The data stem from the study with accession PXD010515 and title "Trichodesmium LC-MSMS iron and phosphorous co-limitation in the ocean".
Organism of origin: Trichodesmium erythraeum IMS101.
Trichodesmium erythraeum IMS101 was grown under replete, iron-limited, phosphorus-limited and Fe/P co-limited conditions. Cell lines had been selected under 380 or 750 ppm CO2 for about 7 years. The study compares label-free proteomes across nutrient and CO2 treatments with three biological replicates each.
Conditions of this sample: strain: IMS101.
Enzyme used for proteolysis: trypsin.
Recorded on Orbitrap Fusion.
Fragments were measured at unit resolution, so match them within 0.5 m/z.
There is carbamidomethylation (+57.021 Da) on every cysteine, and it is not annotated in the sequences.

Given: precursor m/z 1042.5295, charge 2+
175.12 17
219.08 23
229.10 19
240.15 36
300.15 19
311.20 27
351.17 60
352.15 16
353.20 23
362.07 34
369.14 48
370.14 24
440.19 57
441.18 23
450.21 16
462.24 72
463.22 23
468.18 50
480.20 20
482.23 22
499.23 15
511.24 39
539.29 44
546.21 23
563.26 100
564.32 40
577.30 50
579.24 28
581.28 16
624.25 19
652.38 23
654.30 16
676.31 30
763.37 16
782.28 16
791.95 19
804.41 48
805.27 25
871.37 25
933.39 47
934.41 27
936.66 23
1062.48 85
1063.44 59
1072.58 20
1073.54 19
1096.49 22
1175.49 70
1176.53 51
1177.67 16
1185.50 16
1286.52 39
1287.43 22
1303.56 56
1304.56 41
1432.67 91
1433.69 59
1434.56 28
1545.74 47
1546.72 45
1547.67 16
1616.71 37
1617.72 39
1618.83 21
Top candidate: [Gln->pyro-Glu]-QKEVALEQLEEQVDSLSR [0.99]
Mods: cyclisation to pyroglutamate on the N-terminus; Mass error: +0.5 ppm; Source protein: ATP synthase subunit b' (atpF2, Q112Z3); Species: Trichodesmium erythraeum; Measured neutral mass: 2083.044 Da; Residues whose order the peaks leave open: Q1-K2, S15-S17
Peaks accounted for:
- y1, 175.12
- y4, 462.24
- y5, 577.30
- y6, 676.31
- y7, 804.41
- y8, 933.39
- y9, 1062.48
- y10, 1175.49
- y11, 1303.56
- y12, 1432.67
- y13, 1545.74
- y14, 1616.71
- b2, 240.15
- b3, 369.14
- b4, 468.18
- b5, 539.29
- b6, 652.38
- y10-H2O^2+, 579.24
- b3-H2O, 351.17
- b4-H2O, 450.21
- b7-H2O, 763.37
- a4, 440.19
- a5, 511.24
- a6, 624.25
- y4 isotope, 463.22
- y7 isotope, 805.27
- y8 isotope, 934.41
- y9 isotope, 1063.44
- y10 isotope, 1176.53
- y11 isotope, 1304.56
- y12 isotope, 1433.69
- y13 isotope, 1546.72
- y14 isotope, 1617.72